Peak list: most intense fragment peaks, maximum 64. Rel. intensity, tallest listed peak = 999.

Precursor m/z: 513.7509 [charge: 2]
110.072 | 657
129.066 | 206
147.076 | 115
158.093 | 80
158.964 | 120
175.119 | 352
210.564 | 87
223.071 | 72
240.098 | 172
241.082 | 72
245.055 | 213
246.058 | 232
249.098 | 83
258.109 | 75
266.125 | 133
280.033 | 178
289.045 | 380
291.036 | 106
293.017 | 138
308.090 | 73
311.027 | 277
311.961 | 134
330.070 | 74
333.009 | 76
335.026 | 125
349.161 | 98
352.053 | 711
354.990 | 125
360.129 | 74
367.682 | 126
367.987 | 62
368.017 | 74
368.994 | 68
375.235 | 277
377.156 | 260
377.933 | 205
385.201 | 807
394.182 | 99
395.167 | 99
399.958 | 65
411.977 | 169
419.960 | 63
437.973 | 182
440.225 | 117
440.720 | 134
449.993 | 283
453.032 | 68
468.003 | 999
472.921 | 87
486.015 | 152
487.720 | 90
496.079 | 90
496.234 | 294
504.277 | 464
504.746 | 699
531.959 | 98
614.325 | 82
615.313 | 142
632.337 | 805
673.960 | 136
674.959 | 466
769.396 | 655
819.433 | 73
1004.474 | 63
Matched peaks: 110.07 imm(H), 158.09 y1-NH3, 175.12 y1, 240.10 b2-H2O, 241.08 b2-NH3, 258.11 b2, 266.13 internal QH, 375.24 y3, 377.16 b3-H2O, 385.20 y6(2+), 394.18 internal QHQ, 395.17 b3, 440.23 y7-H2O(2+), 440.72 y7-NH3(2+), 504.28 y4, 504.75 parent-H2O(2+), 614.33 y5-H2O, 615.31 y5-NH3, 632.34 y5, 769.40 y6
Potential peptides:
1. EQHQESLR (0.99)
PTMs: none
Calculated mass: 1025.4890 Da
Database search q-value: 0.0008
From protein: Nestin (Nes, Q6P5H2)
Residues: 1208-1215
Precursor neutral mass: 1025.487 Da
Residues the ladder does not order: E1-Q2, S6-L7

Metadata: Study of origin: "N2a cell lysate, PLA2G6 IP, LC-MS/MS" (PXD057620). The analysed material came from Mus musculus. Conditions of this sample: strain: N2a; material: cell lysate; treatment: IgG control pull-down; medium: DMEM with 10% fetal bovine serum; extract: co-immunoprecipitation, in-gel trypsin digest. Digestion was done with trypsin. Acquisition details: instrument Q Exactive, fragmentation HCD.